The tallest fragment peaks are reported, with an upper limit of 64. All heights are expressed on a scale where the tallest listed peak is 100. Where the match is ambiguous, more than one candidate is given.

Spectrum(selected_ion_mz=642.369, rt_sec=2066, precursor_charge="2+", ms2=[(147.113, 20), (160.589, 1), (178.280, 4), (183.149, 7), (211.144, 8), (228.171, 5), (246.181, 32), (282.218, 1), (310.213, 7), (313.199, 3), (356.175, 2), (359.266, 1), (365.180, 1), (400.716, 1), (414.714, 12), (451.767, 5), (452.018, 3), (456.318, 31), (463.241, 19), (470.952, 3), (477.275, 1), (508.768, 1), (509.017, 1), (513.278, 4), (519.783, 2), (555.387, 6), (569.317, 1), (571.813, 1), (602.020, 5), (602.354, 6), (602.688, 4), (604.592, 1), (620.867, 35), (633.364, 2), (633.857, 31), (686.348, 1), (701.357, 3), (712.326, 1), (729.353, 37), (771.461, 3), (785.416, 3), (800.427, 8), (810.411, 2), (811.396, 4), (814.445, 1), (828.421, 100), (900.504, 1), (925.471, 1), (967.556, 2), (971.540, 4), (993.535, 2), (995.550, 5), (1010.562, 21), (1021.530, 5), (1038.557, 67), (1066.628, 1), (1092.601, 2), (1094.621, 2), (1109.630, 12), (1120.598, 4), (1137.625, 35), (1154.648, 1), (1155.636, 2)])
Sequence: (carb)-LRAESEVPIVK
Chance of being right: 80%
Annotation: y1 = 147.113, y2 = 246.181, y3 = 359.266, y4 = 456.318, y5 = 555.387, y7 = 771.461, y8 = 900.504, y9 = 971.540, b2 = 313.199, b4 = 513.278, b6 = 729.353, b6(2+) = 365.180, b7 = 828.421, b7(2+) = 414.714, b8 = 925.471, b8(2+) = 463.241, b9 = 1038.557, b9(2+) = 519.783, b10 = 1137.625, b10(2+) = 569.317, y2-H2O = 228.171, y10-H2O = 1109.630, b6-NH3 = 712.326, b6-H2O(2+) = 356.175, b7-H2O = 810.411, b7-NH3 = 811.396, b9-NH3 = 1021.530, b10-NH3 = 1120.598, a6 = 701.357, a7 = 800.427, a9 = 1010.562, precursor-H2O(2+) = 633.364, precursor-NH3(2+) = 633.857, internal PI-CO = 183.149, internal PI = 211.144, internal VPI = 310.213

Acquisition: The study covers Homo sapiens and Mus musculus. Experimental condition: genotype: JMJD5 catalytically dead mutant. The protease used was trypsin. Instrument: Orbitrap Fusion Lumos; fragmentation: HCD.